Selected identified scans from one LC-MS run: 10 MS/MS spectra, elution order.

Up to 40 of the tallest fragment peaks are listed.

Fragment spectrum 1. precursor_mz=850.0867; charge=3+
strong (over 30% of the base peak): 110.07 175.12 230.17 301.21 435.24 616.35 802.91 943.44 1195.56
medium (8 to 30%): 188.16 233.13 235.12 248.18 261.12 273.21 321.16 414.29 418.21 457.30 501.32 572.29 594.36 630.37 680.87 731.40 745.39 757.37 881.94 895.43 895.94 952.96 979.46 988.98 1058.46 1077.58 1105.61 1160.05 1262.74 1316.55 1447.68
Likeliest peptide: (tmt)-ALSEEK(tmt)DEEDGENAHPYR with an M+1 precursor
Reliability: 99%
Fragment assignments:
110.07,imm(H)
175.12,y1
230.17,intact tag
233.13,int. PY-CO
235.12,int. HP
261.12,int. PY
273.21,a1
301.21,b1
321.16,y2-NH3
414.29,b2
418.21,y3-NH3
435.24,y3
501.32,b3
572.29,y4
616.35,b7^2
630.37,b4
680.87,b8^2
745.39,b9^2
757.37,y6
802.91,b10^2
895.94,b12^2
943.44,y8
952.96,b13^2
1058.46,y9
1316.55,y11

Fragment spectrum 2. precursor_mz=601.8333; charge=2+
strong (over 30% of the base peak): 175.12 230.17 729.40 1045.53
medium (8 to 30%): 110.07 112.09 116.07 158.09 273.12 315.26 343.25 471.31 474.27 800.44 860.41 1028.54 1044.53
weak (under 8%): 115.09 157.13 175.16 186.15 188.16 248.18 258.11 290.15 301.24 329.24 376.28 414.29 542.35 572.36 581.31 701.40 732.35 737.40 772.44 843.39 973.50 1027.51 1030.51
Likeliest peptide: (tmt)-LQEEAIDR
Reliability: 99%
Fragment assignments:
112.09,imm(R-NH3)
158.09,y1-NH3
175.12,y1
230.17,intact tag
258.11,int. QE
273.12,y2-NH3
290.15,y2
315.26,a1
343.25,b1
471.31,b2
474.27,y4
572.36,a3
701.40,a4
729.40,b4
732.35,y6
772.44,a5
800.44,b5
843.39,y7-NH3
860.41,y7

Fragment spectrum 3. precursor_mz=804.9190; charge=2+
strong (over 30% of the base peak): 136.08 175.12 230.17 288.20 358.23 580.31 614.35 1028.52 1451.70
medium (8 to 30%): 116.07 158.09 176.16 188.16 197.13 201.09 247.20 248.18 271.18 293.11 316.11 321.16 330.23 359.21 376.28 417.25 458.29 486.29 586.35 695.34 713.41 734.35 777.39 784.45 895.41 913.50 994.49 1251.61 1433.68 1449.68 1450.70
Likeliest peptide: (tmt)-QQQVAEDYELR with an M+1 precursor
Reliability: 99%
Fragment assignments:
136.08,imm(Y)
158.09,y1-NH3
175.12,y1
201.09,int. AE
230.17,intact tag
271.18,y2-NH3
288.20,y2
293.11,int. YE
316.11,int. AED
330.23,a1
358.23,b1
417.25,y3
458.29,a2
486.29,b2
580.31,y4
586.35,a3
614.35,b3
695.34,y5
713.41,b4
784.45,b5
895.41,y7
913.50,b6
994.49,y8
1028.52,b7

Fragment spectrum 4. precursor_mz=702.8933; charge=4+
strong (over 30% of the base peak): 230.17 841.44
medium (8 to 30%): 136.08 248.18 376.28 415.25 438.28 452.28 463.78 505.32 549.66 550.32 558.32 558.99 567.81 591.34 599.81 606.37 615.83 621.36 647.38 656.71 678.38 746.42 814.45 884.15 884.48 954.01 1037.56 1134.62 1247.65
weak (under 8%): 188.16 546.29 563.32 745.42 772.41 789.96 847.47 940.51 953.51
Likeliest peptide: [+229.1629]-GQMK[+229.1629]PDDSK[+229.1629]PPVYGAC[+71.0371]K[+229.1629]
Reliability: 90%
Fragment assignments:
136.08,imm(Y)
230.17,intact tag
376.28,y1
415.25,b2
452.28,b4^2
546.29,b3
550.32,y2
558.32,b6^2
558.99,b9^3
567.81,y8^2
591.34,b10^3
615.83,b7^2
621.36,y3
656.71,b12^3
678.38,y4
789.96,y10^2
841.44,y5
847.47,y11^2
940.51,y6
953.51,y13^2
954.01,y13^2+i
1037.56,y7
1134.62,y8

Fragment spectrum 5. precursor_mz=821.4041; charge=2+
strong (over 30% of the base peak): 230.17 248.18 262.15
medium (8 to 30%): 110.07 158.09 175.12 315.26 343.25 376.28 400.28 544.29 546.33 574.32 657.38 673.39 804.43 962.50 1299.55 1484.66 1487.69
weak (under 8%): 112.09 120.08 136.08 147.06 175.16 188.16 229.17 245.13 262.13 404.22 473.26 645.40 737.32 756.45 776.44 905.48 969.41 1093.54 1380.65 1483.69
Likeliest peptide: [+229.1629]-IGC[+71.0371]VMTGMTADSR
Reliability: 90%
Fragment assignments:
112.09,imm(R-NH3)
158.09,y1-NH3
175.12,y1
230.17,intact tag
245.13,y2-NH3
262.15,y2
315.26,a1
343.25,b1
400.28,b2
546.33,a3
574.32,b3
645.40,a4
673.39,b4
737.32,y7
776.44,a5
804.43,b5
905.48,b6
962.50,b7
969.41,y9
1093.54,b8
1299.55,y12
1380.65,b11

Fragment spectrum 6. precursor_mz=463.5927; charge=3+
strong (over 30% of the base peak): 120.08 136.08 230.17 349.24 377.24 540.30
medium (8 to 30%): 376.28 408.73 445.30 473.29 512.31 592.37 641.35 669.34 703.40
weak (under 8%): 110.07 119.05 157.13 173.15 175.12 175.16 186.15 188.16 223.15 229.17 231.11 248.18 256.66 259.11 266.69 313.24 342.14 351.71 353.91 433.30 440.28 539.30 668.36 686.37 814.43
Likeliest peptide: (tmt)-FYEQFS(-h2o)K(tmt)
Reliability: 90%
Fragment assignments:
120.08,imm(F)
136.08,imm(Y)
223.15,y2^2
230.17,intact tag
349.24,a1
351.71,y4-H2O^2
376.28,y1
377.24,b1
445.30,y2
512.31,a2
540.30,b2
592.37,y3
641.35,a3
669.34,b3
703.40,y4-NH3

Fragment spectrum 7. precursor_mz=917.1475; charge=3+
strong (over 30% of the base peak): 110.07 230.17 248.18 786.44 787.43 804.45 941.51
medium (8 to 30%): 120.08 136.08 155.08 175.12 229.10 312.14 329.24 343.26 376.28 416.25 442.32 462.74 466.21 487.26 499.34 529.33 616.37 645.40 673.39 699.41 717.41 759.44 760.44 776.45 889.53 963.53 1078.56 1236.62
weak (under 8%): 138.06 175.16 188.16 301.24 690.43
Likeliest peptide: [+229.1629]-VLGC[+71.0371]NPGPMTLQGTN[+0.9840]TYLVGTGPR with an M+2 precursor
Reliability: 90%
Fragment assignments:
136.08,imm(Y)
175.12,y1
230.17,intact tag
301.24,a1
329.24,b1
442.32,b2
487.26,y5
499.34,b3
645.40,a4
673.39,b4
759.44,a5
787.43,b5
941.51,b7
963.53,y9
1078.56,y10
1236.62,y12

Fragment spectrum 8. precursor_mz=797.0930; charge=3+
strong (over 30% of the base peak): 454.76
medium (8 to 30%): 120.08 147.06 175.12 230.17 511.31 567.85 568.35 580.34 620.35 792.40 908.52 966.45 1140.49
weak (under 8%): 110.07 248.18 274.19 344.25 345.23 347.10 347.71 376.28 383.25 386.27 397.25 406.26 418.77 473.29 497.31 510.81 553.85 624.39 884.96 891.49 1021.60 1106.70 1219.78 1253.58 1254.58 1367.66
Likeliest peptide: [+229.1629]-RGPGPVDLLLC[+71.0371]C[+71.0371]GDFQAVR with an M+2 precursor
Reliability: 90%
Fragment assignments:
120.08,imm(F)
175.12,y1
230.17,intact tag
274.19,y2
345.23,y3
347.10,int. C[+71.0371]GD
347.71,b5^2
386.27,b1
397.25,b6^2
454.76,b7^2
473.29,y4
511.31,b8^2
567.85,b9^2
568.35,b9^2+i
580.34,b4-NH3
620.35,y5
624.39,b10^2
792.40,y7
891.49,b7-NH3
908.52,b7
966.45,y8
1021.60,b8
1140.49,y9
1253.58,y10
1254.58,y10+i

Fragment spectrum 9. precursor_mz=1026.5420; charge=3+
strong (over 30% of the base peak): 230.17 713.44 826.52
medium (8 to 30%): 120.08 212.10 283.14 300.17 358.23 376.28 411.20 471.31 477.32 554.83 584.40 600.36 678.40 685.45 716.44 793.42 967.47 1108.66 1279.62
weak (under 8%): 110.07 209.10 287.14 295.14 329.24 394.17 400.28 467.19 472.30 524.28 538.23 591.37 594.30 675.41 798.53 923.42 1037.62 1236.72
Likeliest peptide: [+229.1629]-LEQILPNAQLVFSDPSQC[+71.0371]DSNTK[+229.1629] with an M+1 precursor
Reliability: 90%
Fragment assignments:
120.08,imm(F)
212.10,int. PN
230.17,intact tag
283.14,int. PNA
376.28,y1
411.20,int. PNAQ
472.30,b2
477.32,y2
524.28,int. PNAQL
591.37,y3
600.36,b3
678.40,y4
685.45,a4
713.44,b4
793.42,y5
798.53,a5
826.52,b5
967.47,y6
1037.62,b7
1108.66,b8
1236.72,b9
1279.62,y9

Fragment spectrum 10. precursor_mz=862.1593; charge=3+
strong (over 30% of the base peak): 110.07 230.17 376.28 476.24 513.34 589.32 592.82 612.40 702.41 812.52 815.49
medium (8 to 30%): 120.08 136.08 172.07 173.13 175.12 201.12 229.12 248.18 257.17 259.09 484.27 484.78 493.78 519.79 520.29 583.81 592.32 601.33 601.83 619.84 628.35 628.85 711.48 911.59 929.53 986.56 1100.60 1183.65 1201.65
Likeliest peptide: (tmt)-MDILLNGNTVEELVTVVHK(tmt) with an M+2 precursor
Reliability: 99%
Fragment assignments:
110.07,imm(H)
172.07,int. NG
173.13,int. TV-CO
201.12,int. TV
229.12,int. DI
230.17,intact tag
257.17,y2^2
259.09,int. EE
376.28,y1
476.24,b2
513.34,y2
589.32,b3
612.40,y3
702.41,b4
711.48,y4
812.52,y5
815.49,b5
911.59,y6
929.53,b6
986.56,b7
1100.60,b8
1183.65,b9-H2O
1201.65,b9

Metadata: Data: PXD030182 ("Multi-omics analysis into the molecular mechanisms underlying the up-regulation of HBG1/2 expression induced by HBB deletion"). Material from Homo sapiens was analysed. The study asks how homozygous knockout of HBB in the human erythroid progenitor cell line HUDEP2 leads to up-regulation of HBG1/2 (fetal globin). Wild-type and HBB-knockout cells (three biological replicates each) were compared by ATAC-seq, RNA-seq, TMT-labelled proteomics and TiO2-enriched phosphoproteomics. FASP trypsin digestion, 6-plex TMT labelling, HPLC peptide fractionation, TiO2 phosphopeptide enrichment; nano-LC (EASY-nLC 1000) C18 gradient with formic acid/acetonitrile, Orbitrap Exploris 480, DDA top-15 HCD. Cleaved with trypsin. Peptides were fragmented with HCD.